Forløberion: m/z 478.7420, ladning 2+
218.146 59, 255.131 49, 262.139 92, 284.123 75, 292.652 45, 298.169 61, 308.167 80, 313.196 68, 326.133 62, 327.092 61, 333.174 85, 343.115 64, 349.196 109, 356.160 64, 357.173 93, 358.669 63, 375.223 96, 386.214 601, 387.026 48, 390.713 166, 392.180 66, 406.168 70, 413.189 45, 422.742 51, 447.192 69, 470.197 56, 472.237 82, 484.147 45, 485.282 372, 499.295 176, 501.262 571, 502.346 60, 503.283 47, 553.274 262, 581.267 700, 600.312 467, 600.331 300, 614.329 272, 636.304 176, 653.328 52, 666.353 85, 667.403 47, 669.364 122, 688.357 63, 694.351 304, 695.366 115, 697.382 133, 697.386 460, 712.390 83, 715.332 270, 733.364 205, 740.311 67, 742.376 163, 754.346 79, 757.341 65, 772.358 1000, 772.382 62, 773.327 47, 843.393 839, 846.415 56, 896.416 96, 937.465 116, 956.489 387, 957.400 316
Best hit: LAGDDVPNR
Conf.: very high, 99%
Other candidates: none
Modifications: none; Elemental formula: C39H65N13O15; Precursor error: -3.0 ppm; Matched intensity: 33%; Bond coverage: 6 of 8; Source protein: Localization factor PodJL (podJ, B8GXA0); Protein's organism: Caulobacter vibrioides; Precursor neutral mass: 955.469 Da; Order not fixed by the main ion series: P7-R9
Identified fragments: 386.21 y3 | 485.28 y4 | 600.31 y5 | 715.33 y6 | 772.36 y7 | 843.39 y8 | 357.17 b4 | 754.35 y7-H2O

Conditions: Sample organism: Caulobacter vibrioides NA1000. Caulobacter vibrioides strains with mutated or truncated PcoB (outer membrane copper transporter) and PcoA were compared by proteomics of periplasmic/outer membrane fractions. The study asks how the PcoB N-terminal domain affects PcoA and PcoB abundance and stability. Proteolysis was carried out with trypsin. Measured on timsTOF Pro.